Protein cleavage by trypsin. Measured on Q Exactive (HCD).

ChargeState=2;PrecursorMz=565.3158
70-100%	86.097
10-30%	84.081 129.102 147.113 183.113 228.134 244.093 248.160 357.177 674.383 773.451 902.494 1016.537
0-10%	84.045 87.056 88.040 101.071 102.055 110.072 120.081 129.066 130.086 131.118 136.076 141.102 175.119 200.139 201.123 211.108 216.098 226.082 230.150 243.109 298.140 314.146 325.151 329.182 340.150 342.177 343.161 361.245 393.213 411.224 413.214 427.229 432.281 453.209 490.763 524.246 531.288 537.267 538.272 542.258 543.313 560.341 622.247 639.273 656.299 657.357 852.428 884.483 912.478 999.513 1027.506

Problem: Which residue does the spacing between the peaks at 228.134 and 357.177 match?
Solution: A difference of 129.043 is observed; it matches glutamate (E), residue mass 129.043.

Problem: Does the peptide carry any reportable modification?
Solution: The answer is no.

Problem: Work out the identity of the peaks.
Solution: y1 (147.113); y2 (248.160); y3 (361.245); y4 (432.281); y5 (560.341); y6 (674.383); y7 (773.451); y8 (902.494); y9 (1016.537); b2 (228.134); b3 (357.177); y1-18 (129.102); y1-17 (130.086); y2-18 (230.150); y5-17 (543.313); y6-17 (657.357); y8-18 (884.483); y9-17 (999.513); b2-17 (211.108); b3-17 (340.150); a2 (200.139); a3 (329.182); int NE-28 (216.098); int NE-18 (226.082); int NQ (243.109); int NE (244.093); int NQA (314.146); int NEV-18 (325.151); int VNQ (342.177); int NEV (343.161); int VNQA (413.214); int NQAI (427.229); Imm-E-18 (84.045); Imm-K-17 (84.081); Imm-L/I (86.097); Imm-N (87.056); Imm-Q (101.071); Imm-E (102.055)

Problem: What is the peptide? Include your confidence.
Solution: INEVNQAITK
Match confidence: 99%

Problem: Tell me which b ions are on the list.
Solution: b2 and b3.

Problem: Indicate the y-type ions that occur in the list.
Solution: y1, y2, y3, y4, y5, y6, y7, y8 and y9.

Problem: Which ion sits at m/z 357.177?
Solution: m/z 357.177 = b3; the first 3 residues (INE), charge 1+.